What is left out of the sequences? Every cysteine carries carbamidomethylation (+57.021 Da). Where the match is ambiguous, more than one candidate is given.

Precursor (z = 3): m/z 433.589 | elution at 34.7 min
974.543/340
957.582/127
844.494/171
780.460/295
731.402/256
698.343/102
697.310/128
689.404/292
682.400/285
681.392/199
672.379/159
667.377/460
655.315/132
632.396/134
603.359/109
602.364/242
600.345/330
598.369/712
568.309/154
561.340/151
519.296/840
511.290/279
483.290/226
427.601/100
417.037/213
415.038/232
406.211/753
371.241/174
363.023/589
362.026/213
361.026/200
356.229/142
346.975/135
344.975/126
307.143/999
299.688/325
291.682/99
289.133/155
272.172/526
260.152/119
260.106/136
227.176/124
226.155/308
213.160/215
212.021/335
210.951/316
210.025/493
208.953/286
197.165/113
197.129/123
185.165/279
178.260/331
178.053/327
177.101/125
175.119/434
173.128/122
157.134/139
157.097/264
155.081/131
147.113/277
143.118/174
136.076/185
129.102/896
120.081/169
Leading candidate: VPKGEVGLLVCK (very strong)
Mods: only the fixed ones
Elemental formula: C58H103N15O16S
Bond coverage: 10 of 11
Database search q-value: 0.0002
From protein: Long-chain fatty acid transport protein 2 (Slc27a2, O35488)
Residues: 417-428
Precursor neutral mass: 1297.745 Da
Ions assigned: 129.102 y1-H2O | 147.113 y1 | 197.129 b2 | 260.152 y4++ | 289.133 y2-H2O | 307.143 y2 | 406.211 y3 | 483.290 a5 | 511.290 b5 | 519.296 y4 | 568.309 b11-NH3++ | 600.345 y11++ | 667.377 b7 | 672.379 y6-NH3 | 689.404 y6 | 780.460 b8 | 974.543 y9

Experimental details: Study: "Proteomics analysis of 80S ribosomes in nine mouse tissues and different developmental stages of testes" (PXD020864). Species of origin: Mus musculus. Conditions of this sample: material: kidney; time: adult; extract: 80S ribosome (monosome) proteins. The digesting enzyme was trypsin. Setup: Orbitrap Fusion Lumos, HCD.